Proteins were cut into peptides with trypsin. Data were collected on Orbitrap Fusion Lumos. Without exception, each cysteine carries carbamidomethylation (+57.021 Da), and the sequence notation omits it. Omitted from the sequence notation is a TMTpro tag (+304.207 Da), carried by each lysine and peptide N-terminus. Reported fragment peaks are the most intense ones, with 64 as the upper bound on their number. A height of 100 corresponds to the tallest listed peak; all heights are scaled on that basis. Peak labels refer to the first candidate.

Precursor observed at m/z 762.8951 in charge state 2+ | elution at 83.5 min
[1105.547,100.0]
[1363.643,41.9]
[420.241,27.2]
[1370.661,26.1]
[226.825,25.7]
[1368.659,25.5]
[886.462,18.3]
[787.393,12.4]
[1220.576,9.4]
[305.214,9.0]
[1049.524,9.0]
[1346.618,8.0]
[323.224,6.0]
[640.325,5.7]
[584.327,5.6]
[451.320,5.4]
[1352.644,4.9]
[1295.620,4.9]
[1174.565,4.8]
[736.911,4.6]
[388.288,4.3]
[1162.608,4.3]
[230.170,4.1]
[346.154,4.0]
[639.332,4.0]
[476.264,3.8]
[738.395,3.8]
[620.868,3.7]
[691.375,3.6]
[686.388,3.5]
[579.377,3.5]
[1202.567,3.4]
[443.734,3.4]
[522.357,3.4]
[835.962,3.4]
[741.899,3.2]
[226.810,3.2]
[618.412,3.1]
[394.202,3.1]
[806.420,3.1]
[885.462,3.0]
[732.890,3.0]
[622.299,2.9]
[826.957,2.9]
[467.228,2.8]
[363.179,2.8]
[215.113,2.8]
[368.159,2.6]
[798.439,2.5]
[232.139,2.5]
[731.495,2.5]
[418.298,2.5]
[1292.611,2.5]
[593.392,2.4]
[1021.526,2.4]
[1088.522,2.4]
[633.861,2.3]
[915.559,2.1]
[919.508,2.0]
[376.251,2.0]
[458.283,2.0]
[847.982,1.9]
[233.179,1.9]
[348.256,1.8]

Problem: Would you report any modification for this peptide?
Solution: Yes, list deamidation on N1.

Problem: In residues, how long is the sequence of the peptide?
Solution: It contains 10 residues.

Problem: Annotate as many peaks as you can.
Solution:
mz,ion
215.113,y(2)-NH3
232.139,y(2)
305.214,intact tag
346.154,y(3)-NH3
363.179,y(3)
368.159,internal GYF
420.241,b(1)
467.228,internal GYFV
476.264,y(4)
622.299,y(5)-NH3
639.332,y(5)
640.325,b(3)
738.395,y(6)
787.393,b(4)
885.462,y(7)
886.462,b(5)
1021.526,a(6)
1049.524,b(6)
1088.522,y(9)-NH3
1105.547,y(9)
1162.608,b(7)

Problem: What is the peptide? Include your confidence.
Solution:
1) N[Deamidated]GYFVYLMGR (0.99)

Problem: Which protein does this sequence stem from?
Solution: Oxidoreductase (fabG, Q6MLN8), residues 98 to 107.

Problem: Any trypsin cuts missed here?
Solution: Count: 0.

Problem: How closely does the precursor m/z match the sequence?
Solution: Error in ppm: -0.7 (calculated m/z 762.8956).

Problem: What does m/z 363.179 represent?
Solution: m/z 363.179 corresponds to y(3), i.e. the last 3 residues (MGR), charge 1+.